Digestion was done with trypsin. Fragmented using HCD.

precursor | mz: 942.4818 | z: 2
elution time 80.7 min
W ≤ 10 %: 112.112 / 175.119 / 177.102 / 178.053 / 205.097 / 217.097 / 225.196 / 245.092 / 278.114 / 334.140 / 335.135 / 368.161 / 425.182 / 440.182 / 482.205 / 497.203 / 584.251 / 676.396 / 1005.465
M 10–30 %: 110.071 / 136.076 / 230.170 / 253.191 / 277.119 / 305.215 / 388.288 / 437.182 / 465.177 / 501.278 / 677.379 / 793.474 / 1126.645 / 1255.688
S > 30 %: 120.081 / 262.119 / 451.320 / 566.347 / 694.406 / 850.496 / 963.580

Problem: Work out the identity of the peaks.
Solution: {"y5": 850.496, "imm F": 120.081, "y3": 694.406, "y1": 451.320, "y6": 963.580, "y2": 566.347, "b2": 262.119, "imm Y": 136.076, "y7": 1126.645, "y4": 793.474, "y3-17": 677.379, "whole tag": 305.215, "b4-17": 465.177, "int. FE": 277.119, "y8": 1255.688, "int. YGFE": 497.203, "int. NY": 278.114, "int. GFE": 334.140, "int. GF": 205.097, "int. GF-28": 177.102, "b4": 482.205, "int. NYG": 335.135, "int. YGF": 368.161, "b3": 425.182, "b2-17": 245.092, "int. FEY": 440.182, "y3-18": 676.396}

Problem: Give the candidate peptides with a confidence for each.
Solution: {"FNYGFEYLGVQDK[TMTpro]": "secure, 99%"}

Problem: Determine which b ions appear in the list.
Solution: b2, b3 and b4.

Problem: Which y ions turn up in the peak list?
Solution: y1, y2, y3, y4, y5, y6, y7 and y8.

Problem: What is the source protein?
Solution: Cytoplasmic dynein 1 heavy chain 1 (Dync1h1, Q9JHU4, Mus musculus), residues 1864 to 1876.

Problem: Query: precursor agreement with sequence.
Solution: Calculation gives m/z 942.4786, hence an error of +3.4 ppm.